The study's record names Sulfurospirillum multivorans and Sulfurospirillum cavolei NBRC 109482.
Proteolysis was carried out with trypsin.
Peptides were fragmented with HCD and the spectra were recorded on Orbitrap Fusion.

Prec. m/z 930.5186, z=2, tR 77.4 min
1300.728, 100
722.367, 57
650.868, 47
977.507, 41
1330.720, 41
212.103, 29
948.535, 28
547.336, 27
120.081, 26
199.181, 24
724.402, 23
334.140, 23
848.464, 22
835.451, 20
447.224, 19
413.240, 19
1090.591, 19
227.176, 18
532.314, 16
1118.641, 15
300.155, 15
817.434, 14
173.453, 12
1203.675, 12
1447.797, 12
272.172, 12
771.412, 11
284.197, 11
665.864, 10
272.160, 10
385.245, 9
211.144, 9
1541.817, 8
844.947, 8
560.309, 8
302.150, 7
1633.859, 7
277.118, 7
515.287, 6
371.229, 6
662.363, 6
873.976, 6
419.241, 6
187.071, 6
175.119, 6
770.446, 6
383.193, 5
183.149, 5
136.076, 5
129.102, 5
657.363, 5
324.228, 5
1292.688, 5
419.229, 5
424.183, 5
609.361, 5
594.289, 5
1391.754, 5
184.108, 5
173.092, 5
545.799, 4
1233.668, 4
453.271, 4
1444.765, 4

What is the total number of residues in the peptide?
Residue count: 16.

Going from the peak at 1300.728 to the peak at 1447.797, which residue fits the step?
Observed difference: 147.069. Matching residue: phenylalanine (F). Residue mass: 147.068.

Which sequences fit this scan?
LLGEFPLIESVDKFPR, probability 0.99

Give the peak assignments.
1300.728  y11
650.868  y11(2+)
977.507  y8
547.336  y4
120.081  Imm-F
199.181  a2
724.402  y12(2+)
334.140  int GEF
848.464  y7
447.224  int LGEF
413.240  b4
1090.591  y9
227.176  b2
532.314  a5
300.155  int LGE
817.434  y14(2+)
1203.675  y10
1447.797  y12
272.172  y2
284.197  b3
385.245  a4
211.144  int PL
560.309  b5
1633.859  y14
277.118  int EF
662.363  y5
873.976  y15(2+)
419.241  y3
187.071  int GE
175.119  y1
770.446  b7
183.149  int PL-CO
657.363  b6
324.228  int PLI
545.799  y9(2+)
453.271  int PLIE
Further peaks fit a co-eluting peptide: ATFPNPDGILLPGMYVR (2+), giving b2 173.092, y6 722.367, y7 835.451, y8 948.535, y10 1118.641, y11 1233.668, y12 1330.720, y13 1444.765, y14 1541.817